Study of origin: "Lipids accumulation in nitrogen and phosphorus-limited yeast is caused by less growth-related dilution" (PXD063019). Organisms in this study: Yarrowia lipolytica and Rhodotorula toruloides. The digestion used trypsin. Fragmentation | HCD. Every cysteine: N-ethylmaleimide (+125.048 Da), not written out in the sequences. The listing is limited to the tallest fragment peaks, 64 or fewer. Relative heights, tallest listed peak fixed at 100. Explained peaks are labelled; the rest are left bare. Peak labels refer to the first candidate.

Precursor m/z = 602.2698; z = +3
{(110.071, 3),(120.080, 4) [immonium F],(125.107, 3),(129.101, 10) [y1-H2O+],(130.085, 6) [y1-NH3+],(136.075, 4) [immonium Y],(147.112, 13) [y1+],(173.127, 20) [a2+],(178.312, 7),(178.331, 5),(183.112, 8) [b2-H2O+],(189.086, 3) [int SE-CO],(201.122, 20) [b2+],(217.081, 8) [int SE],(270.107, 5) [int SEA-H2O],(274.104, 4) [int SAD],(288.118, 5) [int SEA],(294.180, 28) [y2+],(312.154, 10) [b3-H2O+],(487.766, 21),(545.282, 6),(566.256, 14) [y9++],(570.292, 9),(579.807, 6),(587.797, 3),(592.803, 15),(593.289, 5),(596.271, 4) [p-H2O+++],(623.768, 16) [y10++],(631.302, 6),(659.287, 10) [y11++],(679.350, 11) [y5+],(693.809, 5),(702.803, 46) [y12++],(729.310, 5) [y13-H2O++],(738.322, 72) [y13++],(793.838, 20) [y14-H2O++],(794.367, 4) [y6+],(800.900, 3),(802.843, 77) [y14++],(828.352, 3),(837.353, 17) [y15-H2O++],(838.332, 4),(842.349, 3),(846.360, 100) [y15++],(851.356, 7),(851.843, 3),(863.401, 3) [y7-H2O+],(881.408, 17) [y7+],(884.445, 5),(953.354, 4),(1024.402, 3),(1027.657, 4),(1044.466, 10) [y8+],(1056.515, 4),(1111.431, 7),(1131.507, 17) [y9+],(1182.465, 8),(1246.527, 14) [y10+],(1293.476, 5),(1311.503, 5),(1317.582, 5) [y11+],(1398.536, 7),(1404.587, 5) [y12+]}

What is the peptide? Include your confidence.
LSEASADSYSDNRDFK (99%)

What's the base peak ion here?
The peak at m/z 846.360 is assigned to y15++, which represents the last 15 residues (SEASADSYSDNRDFK), charge 2+.

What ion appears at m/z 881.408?
Peak at m/z 881.408, assigned y7+: the last 7 residues (SDNRDFK), charge 1+.

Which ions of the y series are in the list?
y1, y2, y5, y6, y7, y8, y9, y10, y11, y12, y13, y14 and y15.